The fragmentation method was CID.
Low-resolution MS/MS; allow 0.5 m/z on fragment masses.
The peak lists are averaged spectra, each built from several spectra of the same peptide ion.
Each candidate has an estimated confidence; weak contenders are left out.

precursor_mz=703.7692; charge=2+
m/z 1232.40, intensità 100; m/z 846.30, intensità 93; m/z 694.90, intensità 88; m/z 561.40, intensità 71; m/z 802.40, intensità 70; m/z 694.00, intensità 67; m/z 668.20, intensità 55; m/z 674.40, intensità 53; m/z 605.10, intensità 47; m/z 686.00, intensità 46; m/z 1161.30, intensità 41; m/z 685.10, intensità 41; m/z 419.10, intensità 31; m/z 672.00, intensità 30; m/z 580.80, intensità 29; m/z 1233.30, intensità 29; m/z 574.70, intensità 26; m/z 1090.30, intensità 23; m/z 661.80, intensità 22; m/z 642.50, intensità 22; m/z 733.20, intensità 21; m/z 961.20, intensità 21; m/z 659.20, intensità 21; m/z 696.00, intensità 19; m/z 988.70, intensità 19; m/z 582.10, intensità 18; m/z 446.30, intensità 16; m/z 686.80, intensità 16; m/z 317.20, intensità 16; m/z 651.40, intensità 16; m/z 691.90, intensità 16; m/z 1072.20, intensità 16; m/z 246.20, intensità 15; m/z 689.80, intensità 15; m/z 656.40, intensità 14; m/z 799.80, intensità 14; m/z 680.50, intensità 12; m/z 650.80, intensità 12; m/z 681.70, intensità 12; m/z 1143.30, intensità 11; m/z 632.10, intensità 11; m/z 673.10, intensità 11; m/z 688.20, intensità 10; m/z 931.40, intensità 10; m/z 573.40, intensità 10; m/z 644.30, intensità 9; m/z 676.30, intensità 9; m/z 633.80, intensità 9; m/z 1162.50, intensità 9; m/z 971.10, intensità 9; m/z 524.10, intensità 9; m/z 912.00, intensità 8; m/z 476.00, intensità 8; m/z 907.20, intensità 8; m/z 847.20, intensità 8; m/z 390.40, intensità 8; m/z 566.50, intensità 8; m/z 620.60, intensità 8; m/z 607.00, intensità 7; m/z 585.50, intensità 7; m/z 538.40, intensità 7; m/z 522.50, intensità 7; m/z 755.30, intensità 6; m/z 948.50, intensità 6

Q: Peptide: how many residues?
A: Length: 12 residues.

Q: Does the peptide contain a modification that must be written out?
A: Yes. Mods: cyclised carbamidomethylation on C1 and carbamidomethylation on C3.

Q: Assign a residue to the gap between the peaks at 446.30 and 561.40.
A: It works out to 115.10, which fits aspartate (D) (residue mass 115.03).

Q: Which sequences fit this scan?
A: C(+39.99)DC(+57.02)GEQLDEAAR
Match confidence: 99%

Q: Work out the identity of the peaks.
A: {"y2": 246.20, "y3": 317.20, "b3": 419.10, "y4": 446.30, "b4": 476.00, "y5": 561.40, "y10++": 574.70, "b5": 605.10, "y6": 674.40, "precursor-H2O++": 694.90, "b6": 733.20, "y7": 802.40, "b7": 846.30, "b7 isotope": 847.20, "y8": 931.40, "b8": 961.20, "b9": 1090.30, "b10-H2O": 1143.30, "b10": 1161.30, "b10 isotope": 1162.50, "b11": 1232.40, "b11 isotope": 1233.30}

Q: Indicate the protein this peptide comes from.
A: Probable GTP cyclohydrolase-2 (rib1, Q9P7M9), residues 182 to 193.

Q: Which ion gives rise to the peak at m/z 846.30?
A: The identity of the m/z 846.30 peak is b7: the first 7 residues (CDCGEQL), charge 1+.

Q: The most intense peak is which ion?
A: At m/z 1232.40 the ion is b11, which denotes the first 11 residues (CDCGEQLDEAA), charge 1+.